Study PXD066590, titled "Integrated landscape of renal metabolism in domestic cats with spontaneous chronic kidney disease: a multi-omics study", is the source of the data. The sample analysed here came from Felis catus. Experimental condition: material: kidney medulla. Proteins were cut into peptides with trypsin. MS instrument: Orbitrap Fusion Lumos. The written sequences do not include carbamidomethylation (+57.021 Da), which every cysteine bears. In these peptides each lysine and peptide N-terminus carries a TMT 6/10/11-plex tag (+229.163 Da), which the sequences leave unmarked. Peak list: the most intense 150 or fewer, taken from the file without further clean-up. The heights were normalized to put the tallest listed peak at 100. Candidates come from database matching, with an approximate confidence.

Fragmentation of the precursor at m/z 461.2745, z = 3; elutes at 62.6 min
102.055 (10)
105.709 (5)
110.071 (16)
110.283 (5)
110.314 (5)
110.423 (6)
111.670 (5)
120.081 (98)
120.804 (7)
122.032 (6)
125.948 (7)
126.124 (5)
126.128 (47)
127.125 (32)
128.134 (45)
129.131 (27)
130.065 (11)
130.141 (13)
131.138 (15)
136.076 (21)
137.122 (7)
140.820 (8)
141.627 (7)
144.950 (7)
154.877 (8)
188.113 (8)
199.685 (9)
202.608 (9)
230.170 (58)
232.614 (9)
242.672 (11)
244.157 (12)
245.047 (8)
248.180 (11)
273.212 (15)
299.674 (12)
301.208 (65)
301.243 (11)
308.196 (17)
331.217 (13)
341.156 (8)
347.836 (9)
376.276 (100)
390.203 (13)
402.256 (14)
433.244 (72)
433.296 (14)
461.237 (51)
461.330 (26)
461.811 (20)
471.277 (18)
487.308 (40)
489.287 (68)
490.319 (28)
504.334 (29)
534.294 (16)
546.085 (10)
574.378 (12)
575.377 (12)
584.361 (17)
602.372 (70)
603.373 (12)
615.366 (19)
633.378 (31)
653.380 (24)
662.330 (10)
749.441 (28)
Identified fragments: 102.055 -> imm E, 120.081 -> imm F, 126.124 -> tag reporter, 126.128 -> tag reporter, 127.125 -> tag reporter, 128.134 -> tag reporter, 129.131 -> tag reporter, 130.141 -> tag reporter, 131.138 -> tag reporter, 230.170 -> intact tag, 244.157 -> y2-NH3++, 331.217 -> b1, 376.276 -> y1, 390.203 -> internal LFE, 402.256 -> b2, 471.277 -> b3-H2O, 487.308 -> y2-NH3, 489.287 -> b3, 504.334 -> y2, 574.378 -> a4, 584.361 -> b4-H2O, 602.372 -> b4, 603.373 -> b4 iso1, 615.366 -> y3-H2O, 633.378 -> y3, 749.441 -> b5
Assignment: TASLFEQK 0.99
Theoretical neutral mass: 1380.8019 Da | Mass error: -0.1 ppm | Share of listed intensity explained: 58% | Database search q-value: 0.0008